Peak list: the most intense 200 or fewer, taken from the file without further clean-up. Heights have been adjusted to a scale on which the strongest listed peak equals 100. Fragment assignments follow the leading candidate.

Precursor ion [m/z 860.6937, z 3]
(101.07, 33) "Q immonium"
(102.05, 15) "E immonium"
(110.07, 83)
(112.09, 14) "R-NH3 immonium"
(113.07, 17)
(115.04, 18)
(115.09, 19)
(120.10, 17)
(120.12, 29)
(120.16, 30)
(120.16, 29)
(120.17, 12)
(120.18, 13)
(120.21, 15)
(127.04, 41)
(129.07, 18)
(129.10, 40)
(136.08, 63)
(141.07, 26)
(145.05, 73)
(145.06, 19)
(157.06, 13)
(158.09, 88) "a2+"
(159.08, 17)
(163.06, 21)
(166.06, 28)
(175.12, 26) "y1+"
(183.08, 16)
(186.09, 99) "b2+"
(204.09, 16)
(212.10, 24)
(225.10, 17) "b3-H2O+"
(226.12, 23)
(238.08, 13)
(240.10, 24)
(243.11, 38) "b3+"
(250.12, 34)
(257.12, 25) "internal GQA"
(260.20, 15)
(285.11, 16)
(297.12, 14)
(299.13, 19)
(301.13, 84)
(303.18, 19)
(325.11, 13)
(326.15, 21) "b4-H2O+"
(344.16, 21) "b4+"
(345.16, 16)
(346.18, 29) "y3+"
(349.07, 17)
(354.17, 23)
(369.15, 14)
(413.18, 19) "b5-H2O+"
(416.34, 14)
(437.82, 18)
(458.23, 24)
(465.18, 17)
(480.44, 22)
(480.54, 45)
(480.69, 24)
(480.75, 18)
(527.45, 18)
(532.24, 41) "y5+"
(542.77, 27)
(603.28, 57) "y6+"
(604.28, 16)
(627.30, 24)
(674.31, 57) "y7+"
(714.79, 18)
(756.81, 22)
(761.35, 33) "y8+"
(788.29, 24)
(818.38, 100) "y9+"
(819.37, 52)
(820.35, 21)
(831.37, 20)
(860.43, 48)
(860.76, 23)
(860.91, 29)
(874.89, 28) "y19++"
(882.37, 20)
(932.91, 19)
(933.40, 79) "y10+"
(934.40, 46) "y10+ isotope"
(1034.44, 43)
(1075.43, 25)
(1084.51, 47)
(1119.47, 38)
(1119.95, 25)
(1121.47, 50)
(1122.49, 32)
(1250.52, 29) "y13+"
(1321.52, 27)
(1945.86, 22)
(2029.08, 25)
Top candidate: NAGTSGNDDGKGGQAESTN[Deamidated]GSAAGEGNR (near certain)
Calculated monoisotopic mass: 2579.0716 Da | Error: -4.8 ppm | Matched intensity: 32% | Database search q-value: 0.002 | Order taken from the database: N1-A2, S5-D9, G10-A15, E16-T18, G24-E25, G26-N27

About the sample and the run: Organism(s): Drosophila melanogaster. Digested with trypsin. Instrument = Q Exactive; fragmentation = HCD.